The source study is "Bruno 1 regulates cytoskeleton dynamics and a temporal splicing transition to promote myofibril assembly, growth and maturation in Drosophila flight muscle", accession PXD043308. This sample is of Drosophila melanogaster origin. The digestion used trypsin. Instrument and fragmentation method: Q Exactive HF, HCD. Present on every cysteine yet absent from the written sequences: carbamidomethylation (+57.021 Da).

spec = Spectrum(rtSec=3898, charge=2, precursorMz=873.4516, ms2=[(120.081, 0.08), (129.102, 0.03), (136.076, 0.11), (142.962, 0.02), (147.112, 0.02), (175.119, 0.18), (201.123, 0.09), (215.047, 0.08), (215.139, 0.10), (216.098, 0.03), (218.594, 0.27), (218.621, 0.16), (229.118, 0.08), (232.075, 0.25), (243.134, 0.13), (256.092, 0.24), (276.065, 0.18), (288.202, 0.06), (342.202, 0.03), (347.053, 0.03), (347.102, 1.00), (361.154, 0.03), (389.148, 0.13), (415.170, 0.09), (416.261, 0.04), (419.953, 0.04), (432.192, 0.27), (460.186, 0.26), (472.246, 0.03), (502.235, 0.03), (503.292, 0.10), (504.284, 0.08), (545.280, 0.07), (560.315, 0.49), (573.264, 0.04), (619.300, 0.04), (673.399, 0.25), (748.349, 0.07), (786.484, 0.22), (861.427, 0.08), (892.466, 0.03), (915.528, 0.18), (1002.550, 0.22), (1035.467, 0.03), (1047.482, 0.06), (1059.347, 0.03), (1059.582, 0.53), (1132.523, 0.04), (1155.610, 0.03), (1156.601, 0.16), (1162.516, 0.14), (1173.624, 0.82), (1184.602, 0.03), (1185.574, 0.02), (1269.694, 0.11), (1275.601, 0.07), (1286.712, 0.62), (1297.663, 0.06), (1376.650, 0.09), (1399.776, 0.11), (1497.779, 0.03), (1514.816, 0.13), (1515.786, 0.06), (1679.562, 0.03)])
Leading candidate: ACDILNGSELLGSQLR
Certainty: fairly confident, 90%
Alternative assignments: none found
Modifications: only the fixed ones; Elemental formula: C72H124N22O26S; Calculated monoisotopic mass: 1744.8778 Da; Precursor error: +6.2 ppm; Matched intensity: 75%; Cleavages seen: 14 of 15; Residues the ladder does not order: A1-C2
Ion assignments: 175.119: y1, 201.123: int. DI-CO, 215.139: int. EL-CO, 216.098: int. SQ, 229.118: int. DI, 232.075: b2, 243.134: int. EL, 276.065: int. CD, 288.202: y2, 342.202: int. DIL, 347.102: b3, 389.148: int. CDI, 416.261: y3, 432.192: a4, 460.186: b4, 502.235: int. CDIL, 503.292: y4, 560.315: y5, 573.264: b5, 673.399: y6, 786.484: y7, 915.528: y8, 1002.550: y9, 1059.582: y10, 1155.610: y11-H2O, 1156.601: y11-NH3, 1173.624: y11, 1269.694: y12-NH3, 1286.712: y12, 1399.776: y13, 1497.779: y14-NH3, 1514.816: y14